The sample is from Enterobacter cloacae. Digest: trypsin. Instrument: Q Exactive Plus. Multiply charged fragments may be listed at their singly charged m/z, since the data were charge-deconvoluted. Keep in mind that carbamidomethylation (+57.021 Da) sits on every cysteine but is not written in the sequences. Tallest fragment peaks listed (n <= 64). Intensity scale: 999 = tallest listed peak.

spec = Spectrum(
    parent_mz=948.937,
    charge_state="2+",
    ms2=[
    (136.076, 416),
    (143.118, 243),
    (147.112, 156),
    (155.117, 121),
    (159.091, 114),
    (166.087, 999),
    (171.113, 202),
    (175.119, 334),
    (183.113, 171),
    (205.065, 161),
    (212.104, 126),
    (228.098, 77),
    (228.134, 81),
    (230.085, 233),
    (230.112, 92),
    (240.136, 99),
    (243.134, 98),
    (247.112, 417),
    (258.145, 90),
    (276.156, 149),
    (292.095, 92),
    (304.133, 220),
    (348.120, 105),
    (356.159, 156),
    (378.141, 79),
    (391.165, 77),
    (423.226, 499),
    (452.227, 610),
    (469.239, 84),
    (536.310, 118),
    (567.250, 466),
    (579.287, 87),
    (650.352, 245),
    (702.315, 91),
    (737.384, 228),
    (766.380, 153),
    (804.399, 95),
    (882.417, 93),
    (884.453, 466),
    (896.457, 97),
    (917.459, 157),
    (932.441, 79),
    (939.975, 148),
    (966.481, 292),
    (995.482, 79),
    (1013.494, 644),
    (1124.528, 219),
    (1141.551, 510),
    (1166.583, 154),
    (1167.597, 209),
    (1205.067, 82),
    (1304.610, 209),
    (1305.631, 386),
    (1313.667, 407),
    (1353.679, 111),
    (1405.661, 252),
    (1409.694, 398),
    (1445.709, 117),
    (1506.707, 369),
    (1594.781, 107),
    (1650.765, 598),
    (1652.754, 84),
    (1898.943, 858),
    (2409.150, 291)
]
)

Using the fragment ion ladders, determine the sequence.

Precursor neutral mass is 1895.859 Da (m/z 948.937, charge state 2+).

y ions in order from the C-terminus, measured from water plus a proton (19.018):
y1 147.112: +128.094 = K
y2 276.156: +129.044 = E
y3 423.226: +147.070 = F
y4 536.310: +113.084 = L/I
y5 650.352: +114.042 = N
y6 737.384: +87.032 = S
y7 884.453: +147.069 = F
y8 1013.494: +129.041 = E
y9 1141.551: +128.057 = Q
y10 1304.610: +163.059 = Y
y11 1405.661: +101.051 = T
y12 1506.707: +101.046 = T
y14 1650.765: +144.058 = tentatively G + S, order unknown
Difference between MH+ and the last y ion: 246.10 = tentatively M(+15.99) + V, order unknown

b ladder (N-terminus first), start = proton (1.007):
b2 247.112: +246.105 = tentatively M(+15.99) + V, order unknown
b3 304.133: +57.021 = G
b4 391.165: +87.032 = S

Result: <246.105>GSTTYQEFSNLFEK, incomplete where a mass is shown. Read L as L or I.

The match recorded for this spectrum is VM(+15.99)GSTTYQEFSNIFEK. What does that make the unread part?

- VM(+15.99): calculated 246.104, observed 246.105
Whole peptide: calculated 1895.861 Da, measured 1895.859.

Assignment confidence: 99%
Interpreted peaks:
* 136.076 = Imm-Y
* 147.112 = y1
* 183.113 = b2-CH4SO
* 240.136 = b3-CH4SO
* 247.112 = b2
* 258.145 = y2-H2O
* 276.156 = y2
* 292.095 = internal M(+15.99)GS
* 304.133 = b3
* 391.165 = b4
* 423.226 = y3
* 536.310 = y4
* 650.352 = y5
* 737.384 = y6
* 884.453 = y7
* 995.482 = y8-H2O
* 1013.494 = y8
* 1124.528 = y9-NH3
* 1141.551 = y9
* 1304.610 = y10
* 1405.661 = y11
* 1506.707 = y12
* 1650.765 = y14